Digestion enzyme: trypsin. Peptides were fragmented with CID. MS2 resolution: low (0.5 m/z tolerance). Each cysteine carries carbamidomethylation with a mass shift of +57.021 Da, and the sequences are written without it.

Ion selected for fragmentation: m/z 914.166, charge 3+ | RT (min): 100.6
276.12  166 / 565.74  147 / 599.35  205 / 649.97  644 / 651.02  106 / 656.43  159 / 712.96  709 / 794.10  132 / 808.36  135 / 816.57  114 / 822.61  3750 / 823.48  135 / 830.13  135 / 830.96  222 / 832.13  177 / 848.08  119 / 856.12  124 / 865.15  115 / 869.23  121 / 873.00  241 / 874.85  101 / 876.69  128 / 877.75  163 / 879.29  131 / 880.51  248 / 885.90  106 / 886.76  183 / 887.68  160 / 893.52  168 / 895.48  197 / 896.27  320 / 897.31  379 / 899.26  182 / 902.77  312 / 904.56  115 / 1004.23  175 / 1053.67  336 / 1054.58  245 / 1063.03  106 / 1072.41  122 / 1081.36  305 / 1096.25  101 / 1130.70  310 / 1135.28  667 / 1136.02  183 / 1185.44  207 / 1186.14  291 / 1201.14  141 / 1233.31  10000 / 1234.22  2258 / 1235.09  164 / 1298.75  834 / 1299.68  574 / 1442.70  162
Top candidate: DALAPASQDLVFTLPAPSFTVPELLK
Confidence in the match: 60%
Assignments: {"599.35": "y5", "1130.70": "y10", "1298.75": "y12", "649.97": "y12²⁺", "830.96": "y15²⁺", "1186.14": "y22²⁺", "1081.36": "b11", "712.96": "b14-H2O²⁺", "1053.67": "a11", "1299.68": "y12 isotope"}